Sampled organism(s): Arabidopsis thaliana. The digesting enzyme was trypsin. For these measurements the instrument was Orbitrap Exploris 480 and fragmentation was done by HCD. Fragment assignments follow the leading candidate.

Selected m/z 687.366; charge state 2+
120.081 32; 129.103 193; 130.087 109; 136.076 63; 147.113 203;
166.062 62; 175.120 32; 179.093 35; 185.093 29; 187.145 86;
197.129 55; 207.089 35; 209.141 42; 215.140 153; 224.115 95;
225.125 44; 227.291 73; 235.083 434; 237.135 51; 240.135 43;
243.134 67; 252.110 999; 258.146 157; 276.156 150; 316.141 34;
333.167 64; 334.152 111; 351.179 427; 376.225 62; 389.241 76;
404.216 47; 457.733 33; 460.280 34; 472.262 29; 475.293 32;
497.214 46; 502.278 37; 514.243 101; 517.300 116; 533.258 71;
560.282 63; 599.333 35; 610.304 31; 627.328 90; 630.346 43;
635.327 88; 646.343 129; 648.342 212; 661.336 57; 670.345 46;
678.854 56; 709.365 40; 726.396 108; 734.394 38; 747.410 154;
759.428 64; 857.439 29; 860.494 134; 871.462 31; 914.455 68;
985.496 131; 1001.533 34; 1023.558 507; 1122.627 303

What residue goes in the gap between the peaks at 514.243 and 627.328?
The residue matching the gap of 113.085 is leucine or isoleucine (L/I), residue mass 113.084.

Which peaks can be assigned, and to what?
{"y1": 147.113, "y2": 276.156, "y3": 389.241, "y4": 460.280, "y5": 517.300, "y6": 648.342, "y7": 747.410, "y8": 860.494, "y9": 1023.558, "y10": 1122.627, "y11^2+": 630.346, "b2": 252.110, "b3": 351.179, "b4": 514.243, "b5": 627.328, "b6": 726.396, "b7": 857.439, "b8": 914.455, "b8^2+": 457.733, "b9": 985.496, "y1-H2O": 129.103, "y1-NH3": 130.087, "y2-H2O": 258.146, "b2-NH3": 235.083, "b3-H2O": 333.167, "b3-NH3": 334.152, "b4-NH3": 497.214, "b5-NH3": 610.304, "b6-NH3": 709.365, "a2": 224.115, "a5": 599.333, "prec-NH3^2+": 678.854, "internal HV-CO": 209.141, "internal IE-CO": 215.140, "internal IE-H2O": 225.125, "internal HV": 237.135, "internal IE": 243.134, "internal VYL": 376.225, "internal VYLV": 475.293, "imm Y": 136.076}

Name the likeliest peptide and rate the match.
NHVYLVMGAIEK
Assignment confidence: very high, 99%
Runners-up: none in contention

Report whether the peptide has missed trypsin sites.
None were missed.

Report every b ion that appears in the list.
b2, b3, b4, b5, b6, b7, b8 and b9.

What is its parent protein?
Nitrilase 1 (NIT1, P32961), residues 117 to 128; number of other genes with the same peptide: 2.

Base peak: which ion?
The peak at m/z 252.110 is assigned to b2, which represents the first 2 residues (NH), charge 1+.